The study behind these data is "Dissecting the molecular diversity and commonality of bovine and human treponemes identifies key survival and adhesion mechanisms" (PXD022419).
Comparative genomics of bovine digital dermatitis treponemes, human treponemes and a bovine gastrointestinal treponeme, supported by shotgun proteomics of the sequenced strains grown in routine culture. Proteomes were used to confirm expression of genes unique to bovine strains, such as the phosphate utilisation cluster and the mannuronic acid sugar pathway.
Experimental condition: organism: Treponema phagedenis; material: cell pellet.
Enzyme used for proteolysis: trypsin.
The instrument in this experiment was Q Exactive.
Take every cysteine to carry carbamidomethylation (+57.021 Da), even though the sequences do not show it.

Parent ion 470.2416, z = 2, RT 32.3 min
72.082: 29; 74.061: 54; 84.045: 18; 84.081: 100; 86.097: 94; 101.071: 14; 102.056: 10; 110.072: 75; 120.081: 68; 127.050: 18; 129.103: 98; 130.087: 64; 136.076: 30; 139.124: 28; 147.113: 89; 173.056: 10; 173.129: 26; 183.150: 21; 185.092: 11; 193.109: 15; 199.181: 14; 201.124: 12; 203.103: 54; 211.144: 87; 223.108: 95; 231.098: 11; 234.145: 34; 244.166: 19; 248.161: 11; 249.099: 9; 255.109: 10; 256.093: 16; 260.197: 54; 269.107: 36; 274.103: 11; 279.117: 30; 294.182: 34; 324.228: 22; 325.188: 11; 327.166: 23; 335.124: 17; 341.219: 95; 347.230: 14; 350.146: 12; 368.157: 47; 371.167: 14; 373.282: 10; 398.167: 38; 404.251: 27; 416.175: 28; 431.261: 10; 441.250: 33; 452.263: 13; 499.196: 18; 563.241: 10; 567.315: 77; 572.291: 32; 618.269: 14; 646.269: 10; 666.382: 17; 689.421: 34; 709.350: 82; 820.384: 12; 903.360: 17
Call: GDTVYGLSK
Assignment confidence: 0.99
Calculated monoisotopic mass: 938.4709 Da
Mass error: -2.4 ppm
Share of listed intensity explained: 36%
Cleavages seen: 7 of 8
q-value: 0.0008
Peak annotations:
147.113 → y1
234.145 → y2
347.230 → y3
404.251 → y4
567.315 → y5
666.382 → y6
173.056 → b2
274.103 → b3
129.103 → y1-H2O
130.087 → y1-NH3
256.093 → b3-H2O
72.082 → Imm-V
74.061 → Imm-T
84.081 → Imm-K-NH3
86.097 → Imm-L/I
136.076 → Imm-Y
Another precursor seems to contribute: TEHMFFK (2+, m/z 470.22): b2 231.098, y2 294.182, b3 368.157, y3 441.250, b4 499.196, y4 572.291, b5 646.269, y5 709.350